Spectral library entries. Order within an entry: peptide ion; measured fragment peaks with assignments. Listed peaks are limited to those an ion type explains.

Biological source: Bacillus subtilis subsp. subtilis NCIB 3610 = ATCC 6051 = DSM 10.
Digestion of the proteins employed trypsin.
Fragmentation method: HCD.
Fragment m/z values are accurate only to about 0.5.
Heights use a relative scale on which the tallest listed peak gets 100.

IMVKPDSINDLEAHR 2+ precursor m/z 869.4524
(245.14,100) "b2"
(217.11,57) "a2"
(698.33,36) "y12++"
(625.19,31) "y5"
(634.10,18) "y11++"
(1054.41,18) "y9"
(383.26,17) "y3"
(344.20,12) "b3"
(312.15,10) "y2"
(747.88,10) "y13++"
(854.20,8) "y7"
(1169.42,5) "y10"
(967.45,5) "y8"
(512.12,4) "y4"
(472.19,4) "b4"
(295.27,3) "y2-NH3"
(608.39,3) "y5-NH3"
How sure: very high

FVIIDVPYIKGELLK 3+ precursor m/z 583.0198
(219.16,100) "a2"
(530.81,53) "y9++ or b9++"
(247.14,50) "b2"
(1060.61,49) "y9"
(342.25,47) "b3-H2O"
(694.84,44) "y12++"
(1061.65,37) "y9 M+1"
(638.11,32) "y11++"
(580.33,15) "y10++"
(687.24,12) "y6 or b6"
(559.27,11) "y5"
(360.17,9) "b3"
(484.24,8) "y4-H2O"
(963.53,7) "y8"
(260.07,6) "y2"
(560.16,5) "y5 M+1"
(373.20,5) "y3"
(964.58,5) "y8 M+1"
How sure: very high

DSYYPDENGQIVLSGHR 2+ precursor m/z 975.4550
(348.10,100) "b3-H2O"
(456.17,61) "y4"
(711.39,46) "y13++"
(668.27,43) "y6"
(366.09,42) "b3"
(569.19,42) "y5"
(781.33,33) "y7"
(1080.62,31) "y10"
(966.46,29) "y9"
(369.06,19) "y3"
(792.95,16) "y14++"
(909.42,12) "y8"
(967.50,10) "y9 M+1"
(782.28,9) "y7 M+1"
(529.14,9) "b4"
(457.17,8) "y4 M+1"
(338.11,8) "a3"
(312.13,8) "y2"
(367.10,8) "b3 M+1"
(605.41,8) "y11++"
(669.21,6) "y6 M+1"
(1081.72,6) "y10 M+1"
(570.16,5) "y5 M+1"
(203.00,5) "b2"
(439.17,4) "y4-NH3"
(949.40,4) "y9-NH3"
How sure: very high